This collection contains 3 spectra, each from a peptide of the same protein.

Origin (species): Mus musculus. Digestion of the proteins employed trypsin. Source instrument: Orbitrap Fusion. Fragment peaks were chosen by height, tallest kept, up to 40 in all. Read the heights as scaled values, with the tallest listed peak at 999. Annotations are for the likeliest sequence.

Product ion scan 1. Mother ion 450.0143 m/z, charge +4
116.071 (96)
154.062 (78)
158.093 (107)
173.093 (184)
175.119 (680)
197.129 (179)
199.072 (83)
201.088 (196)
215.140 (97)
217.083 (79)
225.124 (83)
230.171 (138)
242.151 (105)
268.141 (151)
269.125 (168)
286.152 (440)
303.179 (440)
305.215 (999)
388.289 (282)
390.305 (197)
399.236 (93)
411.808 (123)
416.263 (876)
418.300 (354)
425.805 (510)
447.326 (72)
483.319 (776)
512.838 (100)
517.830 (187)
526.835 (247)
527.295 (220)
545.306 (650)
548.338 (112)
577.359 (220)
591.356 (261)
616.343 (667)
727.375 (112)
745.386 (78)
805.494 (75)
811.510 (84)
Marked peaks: 158.093 y1-NH3 | 173.093 int. EA-CO | 175.119 y1 | 199.072 int. SE-H2O | 201.088 int. EA | 217.083 int. SE | 242.151 int. LQ | 286.152 y2-NH3 | 303.179 y2 | 305.215 whole tag | 390.305 a1 | 399.236 y3-NH3 | 416.263 y3 | 418.300 b1 | 425.805 b2²⁺ | 483.319 b3²⁺ | 517.830 b4-H2O²⁺ | 526.835 b4²⁺ | 527.295 y4-H2O | 545.306 y4 | 548.338 int. K[+304.2071]D | 591.356 b5²⁺ | 616.343 y5 | 727.375 y6-H2O | 745.386 y6
Best hit: [+304.2071]-LK[+304.2071]DSEAELQR (prob. 99%)

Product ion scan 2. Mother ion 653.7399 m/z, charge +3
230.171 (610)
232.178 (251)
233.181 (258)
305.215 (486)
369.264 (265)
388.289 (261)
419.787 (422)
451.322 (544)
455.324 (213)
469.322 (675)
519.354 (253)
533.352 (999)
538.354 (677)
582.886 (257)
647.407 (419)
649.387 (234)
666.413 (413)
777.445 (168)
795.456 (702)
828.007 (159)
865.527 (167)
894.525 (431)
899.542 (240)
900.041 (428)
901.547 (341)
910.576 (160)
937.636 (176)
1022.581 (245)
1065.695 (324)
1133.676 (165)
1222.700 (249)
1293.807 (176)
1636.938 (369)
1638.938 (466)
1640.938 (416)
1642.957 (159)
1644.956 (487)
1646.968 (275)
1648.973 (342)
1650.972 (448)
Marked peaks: 305.215 whole tag | 369.264 b1²⁺ | 419.787 b2²⁺ | 451.322 y1 | 469.322 b3²⁺ | 533.352 b4²⁺ | 538.354 y2 | 582.886 b5²⁺ | 647.407 b6²⁺ | 649.387 y3-NH3 | 666.413 y3 | 777.445 y4-H2O | 795.456 y4 | 894.525 y5 | 937.636 b3 | 1022.581 y6 | 1065.695 b4 | 1222.700 y8 | 1293.807 b6
Best hit: [+304.2071]-K[+304.2071]TVQVEQSK[+304.2071] (prob. 99%)

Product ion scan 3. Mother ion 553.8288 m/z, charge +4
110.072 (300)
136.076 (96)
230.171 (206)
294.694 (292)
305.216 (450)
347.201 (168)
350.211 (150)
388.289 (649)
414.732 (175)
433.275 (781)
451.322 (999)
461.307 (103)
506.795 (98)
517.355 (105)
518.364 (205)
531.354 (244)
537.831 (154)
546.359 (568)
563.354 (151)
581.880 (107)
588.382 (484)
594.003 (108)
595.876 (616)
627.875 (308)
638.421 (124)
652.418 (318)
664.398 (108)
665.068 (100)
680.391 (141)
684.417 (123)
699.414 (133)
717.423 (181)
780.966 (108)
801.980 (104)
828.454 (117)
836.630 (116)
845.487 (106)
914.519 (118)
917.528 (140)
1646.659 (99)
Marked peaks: 110.072 imm. H | 294.694 y2²⁺ | 305.216 whole tag | 350.211 y3-H2O²⁺ | 414.732 y4-NH3²⁺ | 433.275 b1 | 451.322 y1 | 518.364 a2 | 537.831 precursor-CH4SO⁴⁺ | 546.359 b2 | 563.354 b4²⁺ | 588.382 y2 | 627.875 b5²⁺ | 684.417 b6²⁺ | 699.414 y3-H2O | 717.423 y3 | 828.454 y4-NH3 | 845.487 y4
Best hit: [+304.2071]-QIM[+15.9949]K[+304.2071]EIQEHK[+304.2071] (prob. 99%)

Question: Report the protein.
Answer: Septin-7 (Septin7, O55131).

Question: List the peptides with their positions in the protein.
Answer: KTVQVEQSK (88-96), QIMKEIQEHK (209-218), LKDSEAELQR (371-380).

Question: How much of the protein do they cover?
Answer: Sequence coverage: 29/436 residues, 7%.